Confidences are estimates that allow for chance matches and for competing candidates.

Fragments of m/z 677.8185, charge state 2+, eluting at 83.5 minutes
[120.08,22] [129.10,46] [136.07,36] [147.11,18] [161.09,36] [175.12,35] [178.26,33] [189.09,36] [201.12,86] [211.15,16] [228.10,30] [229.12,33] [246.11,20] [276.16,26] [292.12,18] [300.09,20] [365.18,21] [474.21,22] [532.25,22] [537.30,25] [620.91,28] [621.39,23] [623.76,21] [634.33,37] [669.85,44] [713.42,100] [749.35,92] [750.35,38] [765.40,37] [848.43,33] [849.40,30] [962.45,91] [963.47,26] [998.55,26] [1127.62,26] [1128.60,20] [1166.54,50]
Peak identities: y1 = 147.11, y2 = 276.16, y5 = 634.33, y6 = 749.35, y7 = 848.43, y8 = 962.45, y10 = 1166.54, b2 = 189.09, b3 = 246.11, y1-H2O = 129.10, b3-H2O = 228.10, a2 = 161.09, imm F = 120.08
Leading candidate: TSGFNVDLNMEK (confident, 99%)
Chemical formula: C57H91N15O21S
Intensity explained: 40%
Bond coverage: 8 of 11
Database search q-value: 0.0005
Observed mass: 1353.622 Da
Stretches of unproven order: T1-S2, L8-M10

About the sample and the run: The sample: organism: Saccharomyces cerevisiae. Protease for the digest: trypsin. Fragmentation method: HCD.